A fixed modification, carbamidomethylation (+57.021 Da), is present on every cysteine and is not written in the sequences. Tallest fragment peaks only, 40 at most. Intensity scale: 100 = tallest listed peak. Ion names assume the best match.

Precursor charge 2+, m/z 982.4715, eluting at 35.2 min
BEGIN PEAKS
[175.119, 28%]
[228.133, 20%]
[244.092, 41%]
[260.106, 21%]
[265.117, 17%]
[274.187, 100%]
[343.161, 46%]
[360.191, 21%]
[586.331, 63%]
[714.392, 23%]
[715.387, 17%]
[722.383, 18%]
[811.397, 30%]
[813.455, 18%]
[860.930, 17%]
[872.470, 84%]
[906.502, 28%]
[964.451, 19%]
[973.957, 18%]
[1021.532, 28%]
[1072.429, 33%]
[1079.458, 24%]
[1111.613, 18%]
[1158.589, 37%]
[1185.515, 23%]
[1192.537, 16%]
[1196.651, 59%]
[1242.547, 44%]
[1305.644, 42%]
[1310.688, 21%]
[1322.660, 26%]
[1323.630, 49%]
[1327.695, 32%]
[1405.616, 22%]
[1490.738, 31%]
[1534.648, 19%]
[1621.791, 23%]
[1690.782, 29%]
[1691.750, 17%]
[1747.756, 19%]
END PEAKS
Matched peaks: 175.119 is y1 | 274.187 is y2 | 722.383 is y6 | 906.502 is y8 | 1021.532 is y9 | 1158.589 is y10 | 1305.644 is y11 | 1490.738 is y13 | 1621.791 is y14 | 811.397 is y14++ | 860.930 is y15++ | 244.092 is b2 | 343.161 is b3 | 1242.547 is b11 | 1405.616 is b12 | 973.957 is precursor-NH3++
Candidate peptides: {"NEVMGQFHDALYLGDVR": 0.99}
Calculated mass: 1962.9258 Da | Mass error: +1.3 ppm | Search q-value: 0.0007 | Order not shown by the fragments: N1-E2, G5-Q6, A10-L11, L13-D15

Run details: This sample is of Nicotiana benthamiana origin. Experimental condition: material: leaf; treatment: AZD-8055 (TOR inhibitor); dose: 10 µM. The proteins underwent trypsin digestion. Instrument and fragmentation method: Q Exactive, HCD.